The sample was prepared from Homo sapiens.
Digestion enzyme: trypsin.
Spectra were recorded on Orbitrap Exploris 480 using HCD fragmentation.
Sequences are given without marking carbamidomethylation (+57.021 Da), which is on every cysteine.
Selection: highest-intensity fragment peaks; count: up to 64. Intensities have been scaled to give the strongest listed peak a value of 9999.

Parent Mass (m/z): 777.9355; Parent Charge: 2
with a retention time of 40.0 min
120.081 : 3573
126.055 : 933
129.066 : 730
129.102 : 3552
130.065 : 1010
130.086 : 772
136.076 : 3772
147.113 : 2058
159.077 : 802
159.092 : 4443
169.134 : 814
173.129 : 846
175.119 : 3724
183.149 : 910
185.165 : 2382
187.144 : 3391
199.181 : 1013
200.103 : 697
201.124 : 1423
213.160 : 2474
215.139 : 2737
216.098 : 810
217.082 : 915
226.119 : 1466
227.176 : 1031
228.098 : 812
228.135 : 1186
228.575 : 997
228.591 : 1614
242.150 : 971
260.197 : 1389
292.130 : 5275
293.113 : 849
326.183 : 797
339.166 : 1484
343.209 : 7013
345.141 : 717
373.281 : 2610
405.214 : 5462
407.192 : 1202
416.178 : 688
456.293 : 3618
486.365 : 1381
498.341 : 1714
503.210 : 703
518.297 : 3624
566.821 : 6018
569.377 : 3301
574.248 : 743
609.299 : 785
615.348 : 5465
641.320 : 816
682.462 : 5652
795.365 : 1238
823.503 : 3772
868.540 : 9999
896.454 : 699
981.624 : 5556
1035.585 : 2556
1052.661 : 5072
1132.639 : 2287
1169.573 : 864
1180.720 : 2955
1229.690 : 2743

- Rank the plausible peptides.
  ASSEQALWLLLPAR (0.99)

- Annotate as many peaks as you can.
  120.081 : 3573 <unknown>
126.055 : 933 <unknown>
129.066 : 730 <unknown>
129.102 : 3552 <unknown>
130.065 : 1010 <unknown>
130.086 : 772 <unknown>
136.076 : 3772 <unknown>
147.113 : 2058 <unknown>
159.077 : 802 <b2+>
159.092 : 4443 <imm W>
169.134 : 814 <unknown>
173.129 : 846 <unknown>
175.119 : 3724 <y1+>
183.149 : 910 <unknown>
185.165 : 2382 <unknown>
187.144 : 3391 <unknown>
199.181 : 1013 <unknown>
200.103 : 697 <unknown>
201.124 : 1423 <unknown>
213.160 : 2474 <unknown>
215.139 : 2737 <unknown>
216.098 : 810 <unknown>
217.082 : 915 <unknown>
226.119 : 1466 <unknown>
227.176 : 1031 <unknown>
228.098 : 812 <b3-H2O+>
228.135 : 1186 <unknown>
228.575 : 997 <unknown>
228.591 : 1614 <unknown>
242.150 : 971 <unknown>
260.197 : 1389 <unknown>
292.130 : 5275 <unknown>
293.113 : 849 <unknown>
326.183 : 797 <y3-NH3+>
339.166 : 1484 <unknown>
343.209 : 7013 <y3+>
345.141 : 717 <int SEQ>
373.281 : 2610 <unknown>
405.214 : 5462 <unknown>
407.192 : 1202 <unknown>
416.178 : 688 <int SEQA>
456.293 : 3618 <y4+>
486.365 : 1381 <unknown>
498.341 : 1714 <unknown>
503.210 : 703 <b5+>
518.297 : 3624 <unknown>
566.821 : 6018 <unknown>
569.377 : 3301 <y5+>
574.248 : 743 <b6+>
609.299 : 785 <unknown>
615.348 : 5465 <unknown>
641.320 : 816 <unknown>
682.462 : 5652 <y6+>
795.365 : 1238 <unknown>
823.503 : 3772 <unknown>
868.540 : 9999 <y7+>
896.454 : 699 <unknown>
981.624 : 5556 <y8+>
1035.585 : 2556 <unknown>
1052.661 : 5072 <y9+>
1132.639 : 2287 <unknown>
1169.573 : 864 <unknown>
1180.720 : 2955 <y10+>
1229.690 : 2743 <unknown>